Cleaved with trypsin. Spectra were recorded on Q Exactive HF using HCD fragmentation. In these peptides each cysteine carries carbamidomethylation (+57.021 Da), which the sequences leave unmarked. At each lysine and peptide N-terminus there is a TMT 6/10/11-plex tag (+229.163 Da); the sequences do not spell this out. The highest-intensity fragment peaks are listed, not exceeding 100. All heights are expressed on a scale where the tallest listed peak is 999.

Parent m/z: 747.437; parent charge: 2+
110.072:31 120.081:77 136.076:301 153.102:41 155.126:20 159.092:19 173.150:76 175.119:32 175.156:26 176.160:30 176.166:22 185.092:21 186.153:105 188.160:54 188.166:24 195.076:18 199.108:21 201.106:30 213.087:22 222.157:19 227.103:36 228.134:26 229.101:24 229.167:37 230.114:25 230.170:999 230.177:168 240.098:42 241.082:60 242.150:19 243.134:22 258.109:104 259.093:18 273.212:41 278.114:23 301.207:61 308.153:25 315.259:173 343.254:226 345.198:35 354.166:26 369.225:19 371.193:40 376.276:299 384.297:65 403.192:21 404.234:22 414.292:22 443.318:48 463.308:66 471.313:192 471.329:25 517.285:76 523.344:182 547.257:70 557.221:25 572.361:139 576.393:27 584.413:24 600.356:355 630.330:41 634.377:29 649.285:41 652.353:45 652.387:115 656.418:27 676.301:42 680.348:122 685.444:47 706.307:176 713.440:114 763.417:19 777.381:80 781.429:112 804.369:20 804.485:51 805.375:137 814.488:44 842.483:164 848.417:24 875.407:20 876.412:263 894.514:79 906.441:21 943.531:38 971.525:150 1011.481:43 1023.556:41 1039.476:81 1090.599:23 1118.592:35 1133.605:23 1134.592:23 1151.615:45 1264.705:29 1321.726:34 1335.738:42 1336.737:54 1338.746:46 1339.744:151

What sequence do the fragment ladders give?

The precursor, m/z 747.437 with charge state 2+, has neutral mass 1492.859 Da.

The y series is read from the C-terminus and starts from water plus a proton (19.018):
y1 376.276: +357.258 = K(+229.16)
y2 523.344: +147.068 = F
y3 652.387: +129.043 = E
y4 781.429: +129.042 = E
y5 894.514: +113.085 = L/I
y6 1023.556: +129.042 = E
y7 1151.615: +128.059 = Q
End of the y ladder to MH+: 342.25 = L/I with the terminal +229.16

b-ion series, N-terminus onward, starting at 1.007 (a proton):
b1 343.254: +342.247 = L/I with the terminal +229.16
b2 471.313: +128.059 = Q
b3 600.356: +129.043 = E
b4 713.440: +113.084 = L/I
b5 842.483: +129.043 = E
b6 971.525: +129.042 = E
b7 1118.592: +147.067 = F
Whole peptide (MH+, less water) minus the last b ion: 357.26 = K(+229.16)

Matched to LQEIEEFK, 1492.854 Da calc. Telling L from I takes more than these masses.

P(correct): 99%
Fragment annotation: 120.081: Imm-F, 230.170: cleaved tag, 315.259: a(1), 343.254: b(1), 371.193: int QEI, 376.276: y(1), 443.318: a(2), 471.313: b(2), 523.344: y(2), 572.361: a(3), 600.356: b(3), 634.377: y(3)-H2O, 652.387: y(3), 685.444: a(4), 713.440: b(4), 763.417: y(4)-H2O, 781.429: y(4), 814.488: a(5), 842.483: b(5), 894.514: y(5), 943.531: a(6), 971.525: b(6), 1023.556: y(6), 1090.599: a(7), 1118.592: b(7), 1133.605: y(7)-H2O, 1134.592: y(7)-NH3, 1151.615: y(7)